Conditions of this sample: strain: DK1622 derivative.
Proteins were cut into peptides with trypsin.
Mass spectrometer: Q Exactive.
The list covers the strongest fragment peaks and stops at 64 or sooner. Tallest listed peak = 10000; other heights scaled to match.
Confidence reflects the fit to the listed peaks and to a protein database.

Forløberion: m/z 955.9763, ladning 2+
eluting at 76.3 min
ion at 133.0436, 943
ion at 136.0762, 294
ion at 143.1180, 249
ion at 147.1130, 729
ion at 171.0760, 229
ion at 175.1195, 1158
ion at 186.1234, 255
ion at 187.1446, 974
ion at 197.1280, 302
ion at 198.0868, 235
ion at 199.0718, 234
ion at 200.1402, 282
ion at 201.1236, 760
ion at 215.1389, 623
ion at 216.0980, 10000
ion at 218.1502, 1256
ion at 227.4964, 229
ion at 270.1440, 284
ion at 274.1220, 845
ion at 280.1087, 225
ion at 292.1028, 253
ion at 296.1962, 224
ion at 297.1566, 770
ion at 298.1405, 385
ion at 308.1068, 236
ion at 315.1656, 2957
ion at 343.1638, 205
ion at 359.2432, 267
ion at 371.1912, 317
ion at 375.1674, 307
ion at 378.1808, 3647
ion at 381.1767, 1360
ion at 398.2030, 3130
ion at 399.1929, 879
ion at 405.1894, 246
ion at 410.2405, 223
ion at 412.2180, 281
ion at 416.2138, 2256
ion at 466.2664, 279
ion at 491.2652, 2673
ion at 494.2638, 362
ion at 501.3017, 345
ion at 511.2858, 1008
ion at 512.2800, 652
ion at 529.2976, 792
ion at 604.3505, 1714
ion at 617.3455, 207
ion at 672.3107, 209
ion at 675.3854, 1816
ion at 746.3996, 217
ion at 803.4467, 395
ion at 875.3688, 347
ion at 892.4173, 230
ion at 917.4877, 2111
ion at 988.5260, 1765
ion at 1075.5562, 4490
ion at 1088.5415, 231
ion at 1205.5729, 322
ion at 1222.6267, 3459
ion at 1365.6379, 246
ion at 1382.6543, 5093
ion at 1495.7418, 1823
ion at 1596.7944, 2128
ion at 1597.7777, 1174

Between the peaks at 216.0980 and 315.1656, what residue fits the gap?
The difference is 99.0676, which corresponds to valine (V), residue mass 99.0684.

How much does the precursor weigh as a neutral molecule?
1909.938 Da, from (m/z − 1.00728) × 2.

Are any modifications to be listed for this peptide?
Modified: yes (carbamidomethylation on C6 and carbamidomethylation on C15).

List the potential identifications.
* TNVTLC(cam)FSANQALLC(cam)AK (confidence 0.99)

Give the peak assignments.
147.1130: y1
218.1502: y2
378.1808: y3
491.2652: y4
604.3505: y5
675.3854: y6
803.4467: y7
917.4877: y8
988.5260: y9
1075.5562: y10
1222.6267: y11
1382.6543: y12
1495.7418: y13
1596.7944: y14
216.0980: b2
315.1656: b3
416.2138: b4
529.2976: b5
200.1402: y2-H2O
201.1236: y2-NH3
1365.6379: y12-NH3
198.0868: b2-H2O
199.0718: b2-NH3
297.1566: b3-H2O
298.1405: b3-NH3
398.2030: b4-H2O
511.2858: b5-H2O
501.3017: a5
187.1446: int(TL-CO)
197.1280: int(TL-H2O)
215.1389: int(TL)
274.1220: int(LC(cam))
308.1068: int(C(cam)F)
375.1674: int(TLC(cam))
133.0436: Imm-C(cam)

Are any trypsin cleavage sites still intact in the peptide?
No.